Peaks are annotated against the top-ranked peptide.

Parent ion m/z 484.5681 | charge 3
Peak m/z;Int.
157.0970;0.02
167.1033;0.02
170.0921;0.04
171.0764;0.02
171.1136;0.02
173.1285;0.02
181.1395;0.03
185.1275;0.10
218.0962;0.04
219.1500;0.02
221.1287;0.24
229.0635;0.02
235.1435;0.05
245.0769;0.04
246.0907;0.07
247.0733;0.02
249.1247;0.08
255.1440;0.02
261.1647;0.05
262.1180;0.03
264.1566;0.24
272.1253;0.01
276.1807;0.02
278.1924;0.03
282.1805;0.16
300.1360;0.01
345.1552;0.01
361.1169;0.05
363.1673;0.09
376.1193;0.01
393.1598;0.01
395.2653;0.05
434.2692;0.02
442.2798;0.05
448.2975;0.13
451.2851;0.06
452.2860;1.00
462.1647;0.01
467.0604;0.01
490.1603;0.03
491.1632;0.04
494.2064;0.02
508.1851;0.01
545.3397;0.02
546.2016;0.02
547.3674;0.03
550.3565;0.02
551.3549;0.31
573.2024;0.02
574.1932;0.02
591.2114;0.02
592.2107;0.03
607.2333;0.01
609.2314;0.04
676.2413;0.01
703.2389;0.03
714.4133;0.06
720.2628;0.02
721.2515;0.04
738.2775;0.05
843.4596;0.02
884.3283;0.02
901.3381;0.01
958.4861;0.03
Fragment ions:
m/z 185.1275: y1 +R(+10)
m/z 282.1805: y2 +P
m/z 395.2653: y3 +L
m/z 452.2860: y4 +G
m/z 551.3549: y5 +V
m/z 276.1807: y5(2+)
m/z 714.4133: y6 +Y
m/z 843.4596: y7 +E
m/z 958.4861: y8 +D
m/z 249.1247: b2 +TF
m/z 363.1673: b3 +N
m/z 494.2064: b4 +M
m/z 609.2314: b5 +D
m/z 738.2775: b6 +E
m/z 901.3381: b7 +Y
m/z 345.1552: b3-H2O
m/z 592.2107: b5-NH3
m/z 720.2628: b6-H2O
m/z 721.2515: b6-NH3
m/z 221.1287: a2
m/z 157.0970: internal-VG
m/z 171.1136: internal-GL
m/z 218.0962: internal-NM-CO
m/z 245.0769: internal-DE
m/z 246.0907: internal-NM
m/z 247.0733: internal-MD
m/z 262.1180: internal-FN
m/z 361.1169: internal-NMD
m/z 376.1193: internal-MDE
m/z 393.1598: internal-FNM
m/z 490.1603: internal-NMDE
m/z 508.1851: internal-FNMD
Candidate sequences: {"TFNMDEYVGLPR(+10)": 0.99}
PTMs: a heavy SILAC label on R12
Mass error: +2.4 ppm
Cleavages seen: 10 of 11
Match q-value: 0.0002
Precursor neutral mass: 1450.682 Da

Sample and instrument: The analysed material came from Homo sapiens. Experimental condition: strain: HAP1; material: cells; dose: 5 µM; time: 4 hours; extract: diGly (ubiquitin remnant) peptide enrichment. Proteolysis was carried out with trypsin. Recorded with HCD fragmentation (instrument: Q Exactive Plus).